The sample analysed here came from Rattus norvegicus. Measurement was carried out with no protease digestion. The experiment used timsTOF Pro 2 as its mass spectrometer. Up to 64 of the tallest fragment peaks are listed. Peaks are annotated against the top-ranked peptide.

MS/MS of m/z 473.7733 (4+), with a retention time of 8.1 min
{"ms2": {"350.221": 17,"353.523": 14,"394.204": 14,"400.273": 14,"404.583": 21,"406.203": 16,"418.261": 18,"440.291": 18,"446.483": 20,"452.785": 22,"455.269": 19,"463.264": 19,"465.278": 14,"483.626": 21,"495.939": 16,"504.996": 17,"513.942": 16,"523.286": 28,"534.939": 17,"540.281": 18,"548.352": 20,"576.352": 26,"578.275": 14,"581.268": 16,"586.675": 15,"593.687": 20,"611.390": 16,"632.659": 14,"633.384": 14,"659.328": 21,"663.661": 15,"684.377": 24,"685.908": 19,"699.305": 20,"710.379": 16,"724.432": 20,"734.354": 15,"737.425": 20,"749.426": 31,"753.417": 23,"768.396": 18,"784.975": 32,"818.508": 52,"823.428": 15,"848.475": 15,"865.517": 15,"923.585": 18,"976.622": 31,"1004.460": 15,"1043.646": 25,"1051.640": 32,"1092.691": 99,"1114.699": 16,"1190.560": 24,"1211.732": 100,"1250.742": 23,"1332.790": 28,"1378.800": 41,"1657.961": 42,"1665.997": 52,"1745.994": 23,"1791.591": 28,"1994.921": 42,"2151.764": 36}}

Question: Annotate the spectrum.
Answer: y4 = 418.261 | y6 = 633.384 | y8 = 818.508 | y10 = 1043.646 | y11 = 1114.699 | y12 = 1211.732 | y12^3 = 404.583 | y16^2 = 784.975 | y17 = 1665.997 | b5 = 523.286 | y9-NH3^2 = 465.278

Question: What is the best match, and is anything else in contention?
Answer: PEPAKSAPAPKKGSKKAVT - 0.99

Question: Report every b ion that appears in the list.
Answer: b5.

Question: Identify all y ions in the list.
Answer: y4, y6, y8, y10, y11, y12, y16 and y17.